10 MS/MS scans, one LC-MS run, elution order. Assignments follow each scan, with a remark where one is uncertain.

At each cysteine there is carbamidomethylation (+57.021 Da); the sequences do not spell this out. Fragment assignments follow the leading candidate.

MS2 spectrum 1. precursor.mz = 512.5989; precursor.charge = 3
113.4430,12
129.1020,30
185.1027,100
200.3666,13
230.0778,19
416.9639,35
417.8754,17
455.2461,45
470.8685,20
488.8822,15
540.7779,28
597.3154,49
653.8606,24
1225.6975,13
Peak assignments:
m/z 540.7779: y8++
m/z 597.3154: y9++ +L
m/z 653.8606: y10++ +I
m/z 230.0778: b2+ +ND
m/z 129.1020: y1-H2O+
Likeliest peptide: NDILYRDNQKEK (90%)
Modified residues: none

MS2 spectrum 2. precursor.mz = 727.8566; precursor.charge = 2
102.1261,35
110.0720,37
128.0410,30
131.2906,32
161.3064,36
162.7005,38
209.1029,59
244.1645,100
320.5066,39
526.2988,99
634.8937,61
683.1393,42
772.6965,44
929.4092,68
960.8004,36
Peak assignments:
m/z 244.1645: y2+ +PK
m/z 526.2988: y5+ +PAN
m/z 209.1029: b2+ +HA
m/z 929.4092: b9+
m/z 110.0720: H immonium
Likeliest peptide: HAM(ox)GTSTNIPANPK (60%)

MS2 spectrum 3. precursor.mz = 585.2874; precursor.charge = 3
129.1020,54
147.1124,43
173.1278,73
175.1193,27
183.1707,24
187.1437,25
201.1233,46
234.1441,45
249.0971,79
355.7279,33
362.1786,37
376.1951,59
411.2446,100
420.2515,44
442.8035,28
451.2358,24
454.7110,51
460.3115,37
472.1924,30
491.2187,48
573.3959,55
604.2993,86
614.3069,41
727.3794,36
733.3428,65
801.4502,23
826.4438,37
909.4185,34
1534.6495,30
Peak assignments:
m/z 175.1193: y1+ +R
m/z 376.1951: y3+ +NS
m/z 491.2187: y4+ +D
m/z 604.2993: y5+ +L
m/z 733.3428: y6+ +E
m/z 454.7110: b9++
Likeliest peptide: GAHKEVNGDIELDNSR (90%)
Modified residues: none

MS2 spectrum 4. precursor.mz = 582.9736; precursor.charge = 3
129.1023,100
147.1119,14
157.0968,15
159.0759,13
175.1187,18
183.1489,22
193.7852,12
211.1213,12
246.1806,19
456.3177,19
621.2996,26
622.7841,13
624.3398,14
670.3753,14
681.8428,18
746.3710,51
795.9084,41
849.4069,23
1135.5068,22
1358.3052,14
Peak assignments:
m/z 147.1119: y1+ +K
m/z 246.1806: y2+ +V
m/z 456.3177: y4+ +PI
m/z 624.3398: y11++
m/z 746.3710: y13++ +ED
m/z 795.9084: y14++ +V
m/z 157.0968: b2+ +GV
m/z 129.1023: a2+
m/z 159.0759: internal SA
Likeliest peptide: GVVEDERGSAYQPIVK (90%)
Modified residues: none

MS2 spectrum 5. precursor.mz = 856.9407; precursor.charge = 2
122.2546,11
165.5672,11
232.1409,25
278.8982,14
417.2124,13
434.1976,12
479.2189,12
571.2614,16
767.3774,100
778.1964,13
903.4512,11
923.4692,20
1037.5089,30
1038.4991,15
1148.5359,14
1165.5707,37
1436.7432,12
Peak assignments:
m/z 232.1409: y2+ +GR
m/z 434.1976: y4+ +SD
m/z 571.2614: y5+ +H
m/z 767.3774: y7+ +PV
m/z 923.4692: y9+ +GV
m/z 1037.5089: y10+ +N
m/z 1165.5707: y11+ +Q
m/z 1148.5359: y11-NH3+
m/z 417.2124: b4-H2O+
Likeliest peptide: LGYTIQNGVPVHSDGR (90%)
Modified residues: none

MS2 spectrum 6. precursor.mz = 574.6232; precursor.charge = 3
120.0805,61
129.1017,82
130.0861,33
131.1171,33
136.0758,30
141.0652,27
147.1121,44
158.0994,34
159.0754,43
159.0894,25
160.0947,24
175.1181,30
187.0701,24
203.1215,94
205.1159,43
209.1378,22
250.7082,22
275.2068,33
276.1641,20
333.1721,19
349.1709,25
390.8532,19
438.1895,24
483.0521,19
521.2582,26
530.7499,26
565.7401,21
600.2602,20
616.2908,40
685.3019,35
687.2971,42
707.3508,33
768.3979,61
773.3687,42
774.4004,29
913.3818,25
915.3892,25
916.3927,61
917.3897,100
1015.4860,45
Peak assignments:
m/z 147.1121: y1+ +K
m/z 275.2068: y2+ +K
m/z 707.3508: y5+ +WMD
m/z 768.3979: y12++
m/z 187.0701: b2+ +GE
m/z 773.3687: b7+
m/z 129.1017: y1-H2O+
m/z 130.0861: y1-NH3+
m/z 159.0754: a2+
m/z 159.0894: W immonium
Likeliest peptide: GESTRLEIEWMDKK (90%)
Modified residues: none

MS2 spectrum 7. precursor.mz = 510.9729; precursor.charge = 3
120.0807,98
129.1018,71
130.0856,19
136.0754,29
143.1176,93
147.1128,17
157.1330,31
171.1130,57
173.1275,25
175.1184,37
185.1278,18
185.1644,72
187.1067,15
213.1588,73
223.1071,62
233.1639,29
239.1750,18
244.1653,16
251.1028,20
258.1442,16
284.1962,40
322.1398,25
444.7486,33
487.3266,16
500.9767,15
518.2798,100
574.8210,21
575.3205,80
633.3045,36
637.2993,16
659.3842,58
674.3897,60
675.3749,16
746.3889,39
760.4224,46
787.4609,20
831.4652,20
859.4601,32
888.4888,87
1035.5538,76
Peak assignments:
m/z 175.1184: y1+ +R
m/z 487.3266: y4+ +LAK
m/z 659.3842: y6+ +GD
m/z 760.4224: y7+ +T
m/z 831.4652: y8+ +A
m/z 888.4888: y9+ +G
m/z 444.7486: y9++
m/z 1035.5538: y10+ +F
m/z 518.2798: y10++
m/z 574.8210: y11++ +I
m/z 171.1130: b2+ +AV
m/z 284.1962: b3+ +I
m/z 143.1176: a2+
m/z 157.1330: internal LA-CO
m/z 185.1278: internal LA
m/z 185.1644: internal VI-CO
m/z 213.1588: internal VI
m/z 120.0807: F immonium
Likeliest peptide: AVIVIFGATGDLAKR (99%)
Modified residues: none

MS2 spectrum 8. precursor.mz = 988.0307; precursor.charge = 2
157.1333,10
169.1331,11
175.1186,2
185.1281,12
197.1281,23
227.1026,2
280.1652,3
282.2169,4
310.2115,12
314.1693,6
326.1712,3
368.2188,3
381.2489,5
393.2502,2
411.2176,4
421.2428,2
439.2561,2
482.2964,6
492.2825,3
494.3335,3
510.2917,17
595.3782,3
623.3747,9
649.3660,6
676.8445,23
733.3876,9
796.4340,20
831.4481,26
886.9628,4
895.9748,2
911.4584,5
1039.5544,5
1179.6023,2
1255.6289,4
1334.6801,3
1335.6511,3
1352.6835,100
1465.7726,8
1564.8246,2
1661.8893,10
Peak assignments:
m/z 175.1186: y1+ +R
m/z 649.3660: y5+
m/z 796.4340: y6+ +F
m/z 911.4584: y7+ +D
m/z 1039.5544: y8+ +K
m/z 1255.6289: y10+ +SE
m/z 1352.6835: y11+ +P
m/z 676.8445: y11++
m/z 1465.7726: y12+ +I
m/z 733.3876: y12++
m/z 1564.8246: y13+ +V
m/z 1661.8893: y14+ +P
m/z 831.4481: y14++
m/z 895.9748: y15++ +E
m/z 185.1281: b2+ +AL
m/z 314.1693: b3+ +E
m/z 510.2917: b5+ +PV
m/z 623.3747: b6+ +I
m/z 1334.6801: y11-H2O+
m/z 1335.6511: y11-NH3+
m/z 886.9628: y15-H2O++
m/z 492.2825: b5-H2O+
m/z 157.1333: a2+
m/z 482.2964: a5+
m/z 595.3782: a6+
m/z 169.1331: internal PV-CO
m/z 197.1281: internal PV
m/z 227.1026: internal EP
m/z 310.2115: internal PVI
m/z 326.1712: internal EPV
m/z 439.2561: internal LEPV
Likeliest peptide: ALEPVIPSEKDFPYTIR (99%)
Modified residues: none

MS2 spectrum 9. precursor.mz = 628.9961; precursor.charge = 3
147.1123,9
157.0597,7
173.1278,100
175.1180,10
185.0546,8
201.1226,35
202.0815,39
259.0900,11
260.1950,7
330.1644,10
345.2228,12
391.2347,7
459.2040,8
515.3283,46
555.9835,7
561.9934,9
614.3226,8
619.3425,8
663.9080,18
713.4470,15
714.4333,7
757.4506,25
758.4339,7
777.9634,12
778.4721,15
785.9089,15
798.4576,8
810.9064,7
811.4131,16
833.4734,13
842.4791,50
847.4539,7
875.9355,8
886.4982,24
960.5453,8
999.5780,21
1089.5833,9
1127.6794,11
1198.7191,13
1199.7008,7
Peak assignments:
m/z 147.1123: y1+ +K
m/z 260.1950: y2+ +L
m/z 391.2347: y3+ +M
m/z 619.3425: y5+ +VE
m/z 847.4539: y7+ +LD
m/z 960.5453: y8+ +L
m/z 1089.5833: y9+ +E
m/z 785.9089: y14++
m/z 202.0815: b2+ +SN
m/z 185.0546: b2-NH3+
Likeliest peptide: SNLGSLSHELLDVEMLK (99%)
Modified residues: none
Further peaks fit a co-eluting peptide: SLEEVKAKLEELGLGLR (3+, m/z 628.70): y1+ 175.1180, b2+ 201.1226, b3+ 330.1644, y3+ 345.2228, b4+ 459.2040, y5+ 515.3283, y7+ 757.4506, y8+ 886.4982, y9+ 999.5780, y10+ 1127.6794, y11+ 1198.7191

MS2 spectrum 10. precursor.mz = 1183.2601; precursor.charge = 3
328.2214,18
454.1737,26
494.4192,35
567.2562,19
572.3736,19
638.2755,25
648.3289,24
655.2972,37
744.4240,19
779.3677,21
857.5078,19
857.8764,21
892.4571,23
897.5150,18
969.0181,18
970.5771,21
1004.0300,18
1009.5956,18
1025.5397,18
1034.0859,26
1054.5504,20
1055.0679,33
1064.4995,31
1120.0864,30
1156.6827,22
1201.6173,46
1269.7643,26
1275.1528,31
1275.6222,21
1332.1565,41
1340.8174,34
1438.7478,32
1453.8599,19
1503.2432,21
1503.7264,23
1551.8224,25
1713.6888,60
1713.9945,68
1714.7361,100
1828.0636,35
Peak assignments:
m/z 572.3736: y6+
m/z 1438.7478: y14+
m/z 1551.8224: y15+ +L
m/z 1004.0300: y20++
m/z 1054.5504: y21++ +T
m/z 1120.0864: y22++ +M
m/z 1201.6173: y23++ +Y
m/z 1275.1528: y24++ +F
m/z 1332.1565: y25++ +N
m/z 328.2214: b3+ +TII
Likeliest peptide: TIISENNLNFYMTAAAELLEDHDAVTVVAAAIK (90%)
Modified residues: none

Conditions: Material from Bacillus atrophaeus ATCC 9372 was analysed. The sample: strain: ATCC 9372; material: spores; extract: SDS-PAGE single band, trypsin digest. Digestion protease: trypsin. For these measurements the instrument was Q Exactive HF.